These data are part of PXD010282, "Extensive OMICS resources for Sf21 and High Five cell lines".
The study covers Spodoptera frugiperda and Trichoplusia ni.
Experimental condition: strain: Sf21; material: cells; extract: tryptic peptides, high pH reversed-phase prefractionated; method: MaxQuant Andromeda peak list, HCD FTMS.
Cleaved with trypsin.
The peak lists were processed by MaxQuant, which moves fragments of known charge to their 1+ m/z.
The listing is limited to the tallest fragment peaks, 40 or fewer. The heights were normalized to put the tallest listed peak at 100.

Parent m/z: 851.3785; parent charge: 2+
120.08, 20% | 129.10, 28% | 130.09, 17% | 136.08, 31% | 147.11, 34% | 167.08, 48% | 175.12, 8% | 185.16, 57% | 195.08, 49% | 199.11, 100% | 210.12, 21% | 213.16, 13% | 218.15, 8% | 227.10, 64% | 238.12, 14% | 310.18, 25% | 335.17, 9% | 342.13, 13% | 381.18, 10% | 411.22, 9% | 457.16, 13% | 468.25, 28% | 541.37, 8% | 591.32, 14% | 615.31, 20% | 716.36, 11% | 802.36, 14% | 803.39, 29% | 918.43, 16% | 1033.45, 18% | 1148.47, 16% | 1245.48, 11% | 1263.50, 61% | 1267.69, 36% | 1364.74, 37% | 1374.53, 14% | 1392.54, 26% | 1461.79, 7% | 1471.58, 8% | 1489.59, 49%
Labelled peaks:
147.11: y1
310.18: y2
411.22: y3
468.25: y4
615.31: y5
716.36: y6
803.39: y7
918.43: y8
1033.45: y9
1148.47: y10
1263.50: y11
1392.54: y12
1489.59: y13
213.16: b2
129.10: y1-H2O
130.09: y1-NH3
1374.53: y12-H2O
1471.58: y13-H2O
185.16: a2
199.11: int PE-CO
227.10: int PE
342.13: int PEN(deam)
120.08: imm(F)
136.08: imm(Y)
Proposed sequence: LVPEN(deam)DDDSTFGTYK
Confidence in the match: firm
Not ruled out: none
Modifications: deamidation on N5; Formula: C74H108N16O30; Backbone bonds with an ion: 13 of 14; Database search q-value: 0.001; Species: Spodoptera frugiperda; Residues whose order the peaks leave open: L1-V2